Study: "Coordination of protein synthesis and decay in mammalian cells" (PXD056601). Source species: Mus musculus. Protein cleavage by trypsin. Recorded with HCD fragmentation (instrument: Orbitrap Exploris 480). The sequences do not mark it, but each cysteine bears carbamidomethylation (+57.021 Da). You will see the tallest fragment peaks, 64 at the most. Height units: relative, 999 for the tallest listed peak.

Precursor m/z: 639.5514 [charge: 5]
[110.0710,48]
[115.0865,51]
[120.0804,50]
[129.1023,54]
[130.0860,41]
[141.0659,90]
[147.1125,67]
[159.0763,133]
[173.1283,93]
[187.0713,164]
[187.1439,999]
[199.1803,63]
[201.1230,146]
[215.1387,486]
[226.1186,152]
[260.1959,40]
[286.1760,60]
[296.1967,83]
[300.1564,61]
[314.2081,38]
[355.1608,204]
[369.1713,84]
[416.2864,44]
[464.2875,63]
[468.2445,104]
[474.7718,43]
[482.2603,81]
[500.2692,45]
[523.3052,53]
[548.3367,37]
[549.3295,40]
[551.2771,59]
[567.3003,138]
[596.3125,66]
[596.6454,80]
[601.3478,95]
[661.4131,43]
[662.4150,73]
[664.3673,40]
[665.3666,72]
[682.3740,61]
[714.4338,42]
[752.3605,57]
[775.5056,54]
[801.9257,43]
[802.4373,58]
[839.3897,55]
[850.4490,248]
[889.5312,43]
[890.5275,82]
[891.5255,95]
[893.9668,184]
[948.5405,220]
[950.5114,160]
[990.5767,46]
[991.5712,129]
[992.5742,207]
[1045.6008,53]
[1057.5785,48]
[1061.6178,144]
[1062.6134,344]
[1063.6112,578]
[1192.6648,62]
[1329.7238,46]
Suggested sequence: GELSIIPQEITLLSPCLHMLPHLHFGLK
Est. probability: 99%
Mass error: +0.5 ppm
Bonds covered: 17 of 27
Protein match: Lysine--tRNA ligase (Kars1, Q99MN1)
Taxon: Mus musculus
Order taken from the database: G1-E2, S4-I5, I6-I10, T11-L12, C16-L17, P21-H22, F25-G26
Annotated peaks: 147.1125 y1, 260.1959 y2, 464.2875 y4, 601.3478 y5, 201.1230 y5³⁺, 714.4338 y6, 948.5405 y8, 474.7718 y8²⁺, 1061.6178 y9, 1192.6648 y10, 1329.7238 y11, 665.3666 y11²⁺, 801.9257 y13²⁺, 850.4490 y14²⁺, 567.3003 y14³⁺, 893.9668 y15²⁺, 596.3125 y15³⁺, 950.5114 y16²⁺, 1057.5785 y18²⁺, 187.0713 b2, 300.1564 b3, 500.2692 b5, 129.1023 y1-H2O, 130.0860 y1-NH3, 369.1713 b4-H2O, 482.2603 b5-H2O, 159.0763 a2, 296.1967 int LSI-H2O, 314.2081 int LSI, 355.1608 int PQE, 468.2445 int IPQE, 682.3740 int PQEITL, 752.3605 int PCLHML, 110.0710 imm H, 120.0804 imm F, 596.6454 y15³⁺ isotope